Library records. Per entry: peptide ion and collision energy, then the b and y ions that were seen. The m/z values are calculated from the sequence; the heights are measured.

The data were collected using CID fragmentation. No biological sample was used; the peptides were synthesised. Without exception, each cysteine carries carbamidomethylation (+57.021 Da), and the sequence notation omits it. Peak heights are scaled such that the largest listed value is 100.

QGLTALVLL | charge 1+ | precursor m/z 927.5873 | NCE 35
299.171 1 b3
344.254 1 y3
400.219 1 b4
457.338 2 y4
471.256 5 b5
528.376 2 y5
584.340 19 b6
629.423 3 y6
683.409 89 b7
742.507 1 y7
796.493 100 b8
799.529 1 y8

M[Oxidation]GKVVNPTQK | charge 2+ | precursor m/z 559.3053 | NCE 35
205.064 5 b2
266.152 1 b5++
275.171 10 y2
294.161 1 y5++
323.173 2 b6++
333.159 16 b3
343.695 1 y6++
371.699 3 b7++
376.219 6 y3
393.229 3 y7++
422.223 7 b8++
432.228 27 b4
457.277 40 y8++
473.272 51 y4
485.788 11 y9++
486.253 11 b9++
531.296 30 b5
587.315 53 y5
645.339 35 b6
686.383 94 y6
742.392 2 b7
785.452 100 y7
843.439 21 b8
913.547 6 y8
970.568 4 y9
971.498 23 b9

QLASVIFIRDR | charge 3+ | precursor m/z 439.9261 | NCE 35
175.119 7 y1
223.627 4 y3++
242.150 6 b2
280.169 2 y4++
290.146 1 y2
313.187 1 b3
353.703 35 y5++
400.219 1 b4
410.245 73 y6++
459.780 77 y7++
499.287 1 b5
503.296 53 y8++
514.816 1 b9++
538.814 100 y9++
572.330 4 b10++
595.356 10 y10++
612.372 1 b6
706.399 1 y5
819.484 1 y6

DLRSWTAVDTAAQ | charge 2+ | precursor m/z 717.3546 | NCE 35
218.114 8 y2
229.118 1 b2
289.151 4 y3
380.193 1 b6++
385.219 5 b3
390.198 6 y4
465.246 1 b8++
472.251 2 b4
505.225 38 y5
522.759 1 b9++
573.283 5 b10++
603.299 2 y11++
604.294 14 y6
608.801 16 b11++
644.320 23 b12++
658.331 14 b5
675.331 11 y7
759.378 14 b6
776.378 10 y8
830.416 20 b7
929.484 100 b8
962.458 2 y9
1044.511 17 b9
1049.490 5 y10
1145.559 13 b10
1205.591 1 y11
1216.596 43 b11
1287.633 51 b12

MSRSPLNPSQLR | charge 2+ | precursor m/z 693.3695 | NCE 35
219.080 2 b2
288.203 6 y2
375.181 36 b3
414.240 1 y7++
416.262 6 y3
442.226 4 b8++
462.213 19 b4
485.742 4 b9++
503.294 5 y4
506.283 5 y9++
549.772 6 b10++
559.266 3 b5
584.333 22 y10++
600.346 82 y5
606.314 8 b11++
627.849 11 y11++
672.350 25 b6
714.389 25 y6
786.393 84 b7
827.473 11 y7
883.445 4 b8
924.526 100 y8
970.477 11 b9
1011.558 85 y9
1098.536 20 b10
1167.659 1 y10
1211.620 29 b11

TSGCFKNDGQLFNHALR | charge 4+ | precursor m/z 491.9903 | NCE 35
166.105 1 y4+++
175.119 1 y1
180.124 1 y3++
189.087 9 b2
204.119 1 y5+++
246.108 1 b3
248.653 1 y4++
253.142 1 y6+++
288.203 2 y2
290.836 1 y7+++
305.675 2 y5++
333.523 1 y8+++
341.155 2 b6++
352.530 1 y9+++
359.240 4 y3
379.209 5 y6++
398.176 2 b7++
406.139 2 b4
428.886 4 y11+++
435.751 18 y7++
455.690 7 b8++
484.201 1 b9++
496.299 1 y4
499.780 2 y8++
520.607 17 y13+++
528.291 13 y9++
536.240 2 b14+++
548.230 3 b10++
553.208 3 b5
559.919 2 b15+++
573.951 36 y14+++
585.804 8 y10++
604.772 2 b11++
610.342 6 y5
621.969 100 y16+++
642.826 8 y11++
678.306 1 b12++
681.302 3 b6
706.873 2 y12++
735.328 1 b13++
757.410 3 y6
780.408 3 y13++
795.345 1 b7
839.376 1 b15++
860.423 1 y14++
870.494 1 y7
895.918 1 b16++
910.372 1 b8
967.394 1 b9
998.553 1 y8
1055.574 1 y9
1095.452 1 b10